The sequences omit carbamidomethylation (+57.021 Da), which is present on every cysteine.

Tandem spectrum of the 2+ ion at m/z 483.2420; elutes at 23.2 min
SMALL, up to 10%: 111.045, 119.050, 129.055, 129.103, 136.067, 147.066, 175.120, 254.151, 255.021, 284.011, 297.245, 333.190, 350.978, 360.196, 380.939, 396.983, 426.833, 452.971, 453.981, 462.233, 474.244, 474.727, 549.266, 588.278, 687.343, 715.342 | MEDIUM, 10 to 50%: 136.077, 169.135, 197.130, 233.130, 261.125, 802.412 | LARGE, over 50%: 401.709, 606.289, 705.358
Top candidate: YPVGSESAR [confident, 99%]
Mods: none
Molecular formula: C41H64N12O15
Calculated mass: 964.4614 Da
Matched intensity: 91%
Protein: Activity-regulated cytoskeleton-associated protein (ARC, Q7LC44)
Species: Homo sapiens
Observed mass: 964.469 Da
Labelled peaks: Imm-Y (136.077); internal-PV-CO (169.135); y1 (175.120); internal-PV (197.130); a2 (233.130); internal-PVG (254.151); b2 (261.125); y3 (333.190); b3 (360.196); y8++ (401.709); y4 (462.233); parent-NH3++ (474.727); y5 (549.266); y6-H2O (588.278); y6 (606.289); y7-H2O (687.343); y7 (705.358); y8 (802.412)

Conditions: Sample organism: Homo sapiens. Cleaved with trypsin. Precursors were fragmented using HCD.